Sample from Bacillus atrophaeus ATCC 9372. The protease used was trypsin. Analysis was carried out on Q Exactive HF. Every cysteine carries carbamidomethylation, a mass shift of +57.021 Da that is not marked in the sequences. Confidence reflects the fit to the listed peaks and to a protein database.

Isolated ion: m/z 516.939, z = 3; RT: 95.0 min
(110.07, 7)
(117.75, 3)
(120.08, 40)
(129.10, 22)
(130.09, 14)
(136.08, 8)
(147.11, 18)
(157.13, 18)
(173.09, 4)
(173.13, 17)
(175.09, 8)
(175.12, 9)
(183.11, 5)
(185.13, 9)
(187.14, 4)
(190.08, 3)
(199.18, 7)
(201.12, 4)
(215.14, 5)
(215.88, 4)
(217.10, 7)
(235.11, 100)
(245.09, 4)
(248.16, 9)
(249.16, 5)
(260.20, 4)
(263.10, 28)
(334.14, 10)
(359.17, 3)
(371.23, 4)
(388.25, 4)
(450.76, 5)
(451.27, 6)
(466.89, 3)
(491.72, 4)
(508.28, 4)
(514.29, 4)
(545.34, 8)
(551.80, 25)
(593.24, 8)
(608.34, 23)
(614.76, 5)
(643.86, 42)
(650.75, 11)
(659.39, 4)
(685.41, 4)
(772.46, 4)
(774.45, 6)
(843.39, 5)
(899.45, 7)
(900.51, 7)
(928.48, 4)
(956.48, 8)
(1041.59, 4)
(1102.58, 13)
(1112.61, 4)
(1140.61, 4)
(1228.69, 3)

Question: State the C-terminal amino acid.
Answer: K = lysine.

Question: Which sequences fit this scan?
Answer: DFALSDQIRDQLK
How sure: high, 99%

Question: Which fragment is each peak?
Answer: F immonium 120.08, y1-H2O 129.10, y1-NH3 130.09, y1 147.11, internal-AL-CO 157.13, internal-LS-CO 173.13, internal-LS-H2O 183.11, internal-AL 185.13, internal-LS 201.12, a2 235.11, b2-H2O 245.09, y2 260.20, b2 263.10, b3 334.14, y3-NH3 371.23, y3 388.25, y7^2 450.76, y7^2 isotope 451.27, y8^2 508.28, y9^2 551.80, y10^2 608.34, y11^2 643.86, y6 772.46, y7 900.51, y9 1102.58

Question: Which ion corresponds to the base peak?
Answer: Identity of m/z 235.11: a2 - the first 2 residues (DF), charge 1+, minus CO.

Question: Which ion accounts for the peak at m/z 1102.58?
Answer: m/z 1102.58 is identified as y9, representing the last 9 residues (SDQIRDQLK), charge 1+.

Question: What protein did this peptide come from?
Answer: Cysteine--tRNA ligase (cysS, A0ABM5M3E5), residues 435 to 447.

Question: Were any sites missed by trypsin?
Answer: 1: after R9.